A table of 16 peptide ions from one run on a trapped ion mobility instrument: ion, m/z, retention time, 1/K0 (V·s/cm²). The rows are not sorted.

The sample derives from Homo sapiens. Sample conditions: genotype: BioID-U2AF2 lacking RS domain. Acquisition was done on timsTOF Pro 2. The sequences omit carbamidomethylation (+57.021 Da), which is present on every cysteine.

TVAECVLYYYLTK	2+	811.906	87.4	1.074
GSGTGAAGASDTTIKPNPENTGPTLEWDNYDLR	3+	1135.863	72.8	1.100
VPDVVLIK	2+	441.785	61.1	0.810
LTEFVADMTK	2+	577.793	60.7	0.918
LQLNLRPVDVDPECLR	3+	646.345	76.3	0.851
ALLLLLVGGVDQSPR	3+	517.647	94.2	0.893
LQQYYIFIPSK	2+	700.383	75.3	1.010
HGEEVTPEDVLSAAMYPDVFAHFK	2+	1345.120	95.9	1.351
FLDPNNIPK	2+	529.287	56.9	0.887
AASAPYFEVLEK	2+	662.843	69.8	0.958
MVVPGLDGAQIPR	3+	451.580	72.2	0.824
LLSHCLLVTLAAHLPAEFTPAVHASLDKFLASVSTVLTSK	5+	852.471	105.8	1.059
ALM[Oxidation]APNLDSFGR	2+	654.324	66.4	0.966
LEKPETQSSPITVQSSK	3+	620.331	39.7	0.880
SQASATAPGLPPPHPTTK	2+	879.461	38.4	1.156
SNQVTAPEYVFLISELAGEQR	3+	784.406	100.8	1.032